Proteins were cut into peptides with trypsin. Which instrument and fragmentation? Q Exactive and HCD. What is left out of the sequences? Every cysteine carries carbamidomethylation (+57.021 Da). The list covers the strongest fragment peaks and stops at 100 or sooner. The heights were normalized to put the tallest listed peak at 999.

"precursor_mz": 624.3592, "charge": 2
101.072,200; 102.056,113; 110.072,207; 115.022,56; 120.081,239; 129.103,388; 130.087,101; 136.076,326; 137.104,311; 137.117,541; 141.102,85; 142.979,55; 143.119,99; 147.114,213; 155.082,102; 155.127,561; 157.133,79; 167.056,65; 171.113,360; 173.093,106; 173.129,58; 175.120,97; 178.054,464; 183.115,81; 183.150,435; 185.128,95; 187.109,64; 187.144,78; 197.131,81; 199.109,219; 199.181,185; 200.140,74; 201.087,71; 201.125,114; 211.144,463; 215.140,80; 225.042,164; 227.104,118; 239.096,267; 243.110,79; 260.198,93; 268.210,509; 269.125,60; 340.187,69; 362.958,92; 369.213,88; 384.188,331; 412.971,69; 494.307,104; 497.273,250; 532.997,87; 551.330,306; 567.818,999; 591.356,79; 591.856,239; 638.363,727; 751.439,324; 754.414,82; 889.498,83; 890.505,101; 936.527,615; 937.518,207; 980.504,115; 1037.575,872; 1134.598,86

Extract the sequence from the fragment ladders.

A precursor at m/z 624.3592 with charge 2+ means a neutral mass of 1246.704 Da.

y series, read from the C-terminus, beginning at water plus a proton (19.018):
y1 155.127: +136.109 = K(+8.01)
y2 268.210: +113.083 = L/I
y4 494.307: +226.097 = possibly E + P (order not shown)
y5 551.330: +57.023 = G
y6 638.363: +87.033 = S
y7 751.439: +113.076 = L/I
y9 936.527: +185.088 = possibly A + N, or G + Q (order not shown)
y10 1037.575: +101.048 = T
Step from the last y ion to MH+: 210.14 = possibly L/I + P (order not shown)

b ladder from the N-terminus, baseline proton = 1.007:
b2 211.144: +210.137 = possibly L/I + P (order not shown)
b4 369.213: +158.069 = possibly A + S, or G + T (order not shown)
b5 497.273: +128.060 = Q
b? 754.414: +257.141 = possibly E + K, or R + T (order not shown)
b? 980.504: +226.090 = possibly E + P (order not shown)
From the last b ion up to MH+ less water: 249.20 = a stretch that the mass alone does not identify

The complement of y 936.527 lies 57.02 from b 369.213: G

Partial sequence: <210.137>TGQLSG<226.090>LK(+8). Mass does not tell L from I, so L stands for either.

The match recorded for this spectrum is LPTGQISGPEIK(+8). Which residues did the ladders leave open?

LP accounts for the 210.137 gap (calc. 210.137).
PE accounts for the 226.090 gap (calc. 226.095).
The peptide's calculated mass is 1246.701 Da.

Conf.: 99%
Assignments: 567.818 y11(2+), 1037.575 y10, 638.363 y6, 936.527 y9, 155.127 y1, 137.117 y1-18, 268.210 y2, 211.144 b2, 183.150 a2, 171.113 PT-28 internal, 384.188 PTGQ internal, 751.439 y7, 551.330 y5, 497.273 b5, 199.109 PT internal, 101.072 imm Q, 227.104 PE internal, 980.504 b10, 201.125 IS internal, 102.056 imm E, 494.307 y4, 155.082 GP internal, 369.213 b4, 754.414 b8, 183.115 IS-18 internal, 340.187 PEI internal, 173.129 IS-28 internal